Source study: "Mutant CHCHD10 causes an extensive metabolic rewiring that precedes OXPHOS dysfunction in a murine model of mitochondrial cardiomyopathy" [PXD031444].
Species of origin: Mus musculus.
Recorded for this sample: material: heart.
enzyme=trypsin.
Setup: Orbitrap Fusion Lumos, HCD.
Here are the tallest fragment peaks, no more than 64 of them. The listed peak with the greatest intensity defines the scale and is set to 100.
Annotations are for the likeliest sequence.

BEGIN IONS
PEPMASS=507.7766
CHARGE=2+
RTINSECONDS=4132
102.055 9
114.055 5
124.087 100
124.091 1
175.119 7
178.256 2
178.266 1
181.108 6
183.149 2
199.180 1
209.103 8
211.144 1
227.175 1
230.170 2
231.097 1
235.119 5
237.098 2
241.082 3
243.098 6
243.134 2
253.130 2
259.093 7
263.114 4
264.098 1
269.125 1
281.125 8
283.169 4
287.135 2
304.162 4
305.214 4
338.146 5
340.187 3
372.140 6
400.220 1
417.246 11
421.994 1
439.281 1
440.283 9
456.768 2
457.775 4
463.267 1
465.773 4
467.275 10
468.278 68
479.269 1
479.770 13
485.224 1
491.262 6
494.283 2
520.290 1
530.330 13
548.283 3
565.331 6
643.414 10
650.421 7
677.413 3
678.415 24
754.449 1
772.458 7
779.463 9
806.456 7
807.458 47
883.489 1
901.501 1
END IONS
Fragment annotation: 175.12 [y1] | 304.16 [y2] | 417.25 [y3] | 530.33 [y4] | 643.41 [y5] | 772.46 [y6] | 901.50 [y7] | 114.06 [b1] | 243.10 [b2] | 372.14 [b3] | 485.22 [b4] | 287.14 [y2-NH3] | 400.22 [y3-NH3] | 754.45 [y6-H2O] | 883.49 [y7-H2O] | 102.06 [imm E]
Best hit: [Acetyl]-AEELLLER
Estimated confidence: 0.99
Modified residues: acetylation on the N-terminus | Chemical formula: C44H75N11O16 | Monoisotopic mass: 1013.5393 Da | Share of listed intensity explained: 18% | Bonds covered: 7 of 7 | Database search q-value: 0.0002 | Protein: Protein-glutamine gamma-glutamyltransferase 2 (Tgm2, P21981) | Location: 2-9 | Protein's organism: Mus musculus | Measured neutral mass: 1013.539 Da | Residues whose order the peaks leave open: none